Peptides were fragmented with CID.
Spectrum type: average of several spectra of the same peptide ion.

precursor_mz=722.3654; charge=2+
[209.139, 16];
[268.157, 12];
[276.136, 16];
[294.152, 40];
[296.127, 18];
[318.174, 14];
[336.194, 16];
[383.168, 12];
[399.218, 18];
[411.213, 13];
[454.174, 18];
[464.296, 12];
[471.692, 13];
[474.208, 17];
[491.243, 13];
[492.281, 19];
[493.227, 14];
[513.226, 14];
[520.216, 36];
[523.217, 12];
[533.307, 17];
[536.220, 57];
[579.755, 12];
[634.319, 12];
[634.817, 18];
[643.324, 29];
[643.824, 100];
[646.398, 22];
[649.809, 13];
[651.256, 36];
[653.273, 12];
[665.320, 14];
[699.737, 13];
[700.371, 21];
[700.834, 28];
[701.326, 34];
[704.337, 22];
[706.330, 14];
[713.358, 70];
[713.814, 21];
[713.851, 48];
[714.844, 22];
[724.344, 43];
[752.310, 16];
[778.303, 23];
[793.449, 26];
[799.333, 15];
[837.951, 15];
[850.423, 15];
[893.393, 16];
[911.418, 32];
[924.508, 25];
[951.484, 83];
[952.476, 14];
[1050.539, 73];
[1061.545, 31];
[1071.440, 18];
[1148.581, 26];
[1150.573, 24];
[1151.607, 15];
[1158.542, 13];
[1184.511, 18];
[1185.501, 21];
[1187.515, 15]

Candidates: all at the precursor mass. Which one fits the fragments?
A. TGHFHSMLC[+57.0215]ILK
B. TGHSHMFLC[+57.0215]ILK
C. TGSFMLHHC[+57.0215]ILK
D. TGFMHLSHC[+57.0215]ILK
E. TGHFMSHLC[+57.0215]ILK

Select B (TGHSHMFLC[+57.0215]ILK).

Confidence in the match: 0.99
Annotated peaks: 296.127 is b3, 383.168 is b4, 520.216 is b5, 533.307 is y4, 536.220 is b9²⁺, 634.319 is y10-H2O²⁺, 634.817 is y10-NH3²⁺, 643.324 is y10²⁺, 646.398 is y5, 651.256 is b6, 713.358 is prec-H2O²⁺, 713.851 is prec-NH3²⁺, 793.449 is y6, 893.393 is b8-H2O, 911.418 is b8, 924.508 is y7, 1061.545 is y8, 1071.440 is b9, 1148.581 is y9, 1184.511 is b10, 1185.501 is b10 M+1